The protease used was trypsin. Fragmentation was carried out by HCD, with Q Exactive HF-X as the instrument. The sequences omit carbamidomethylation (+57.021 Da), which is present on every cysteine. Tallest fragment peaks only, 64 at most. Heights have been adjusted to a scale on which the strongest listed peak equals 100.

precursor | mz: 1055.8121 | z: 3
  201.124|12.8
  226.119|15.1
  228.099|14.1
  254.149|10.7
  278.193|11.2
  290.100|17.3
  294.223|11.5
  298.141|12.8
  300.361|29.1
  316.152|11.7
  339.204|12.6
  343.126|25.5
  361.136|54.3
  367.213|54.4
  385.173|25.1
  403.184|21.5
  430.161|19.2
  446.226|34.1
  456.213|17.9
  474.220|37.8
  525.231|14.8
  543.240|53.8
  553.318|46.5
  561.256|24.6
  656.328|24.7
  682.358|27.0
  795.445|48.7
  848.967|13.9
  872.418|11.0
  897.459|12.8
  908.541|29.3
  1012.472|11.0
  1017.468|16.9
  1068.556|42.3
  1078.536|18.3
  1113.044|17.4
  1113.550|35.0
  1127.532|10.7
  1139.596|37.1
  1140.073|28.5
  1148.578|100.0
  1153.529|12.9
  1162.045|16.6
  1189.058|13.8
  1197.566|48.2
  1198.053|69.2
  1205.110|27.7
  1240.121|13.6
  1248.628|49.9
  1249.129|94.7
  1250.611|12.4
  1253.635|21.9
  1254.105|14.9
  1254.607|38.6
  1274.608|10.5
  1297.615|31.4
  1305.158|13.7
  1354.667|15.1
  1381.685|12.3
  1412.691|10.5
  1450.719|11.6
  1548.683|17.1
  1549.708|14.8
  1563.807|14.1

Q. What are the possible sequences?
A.
  ASSDLSIAS(+79.97)SEEDK(+4.03)LS(+79.97)QNACILESVSEK(+4.03) (probable)

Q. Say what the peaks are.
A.
y3: 367.213
b4: 361.136
b6-H2O: 543.240
y7: 795.445
y21-H3PO4²⁺: 1197.566
y5: 553.318
y9: 1068.556
y22-H3PO4²⁺ isotope: 1254.607
b5: 474.220
y10: 1139.596
a5: 446.226
y23-H3PO4²⁺: 1297.615
y8: 908.541
y6: 682.358
b4-H2O: 343.126
b7-H2O: 656.328
b6: 561.256
y11: 1253.635
int(SSDL): 403.184
y19-H3PO4²⁺: 1078.536
b5-H2O: 456.213
int(SSD): 290.100
y13: 1548.683
y20-H3PO4²⁺: 1162.045
y22-H3PO4²⁺: 1254.105
b3-H2O: 228.099
y14-H3PO4: 1563.807
y15²⁺: 897.459
int(LS): 201.124
int(SDL-H2O): 298.141
y12: 1381.685
int(SDL): 316.152
y13-H3PO4: 1450.719
y19²⁺: 1127.532

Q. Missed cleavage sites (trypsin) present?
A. None were missed.

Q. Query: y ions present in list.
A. y3, y5, y6, y7, y8, y9, y10, y11, y12, y13, y15 and y19.

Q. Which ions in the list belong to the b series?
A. b4, b5 and b6.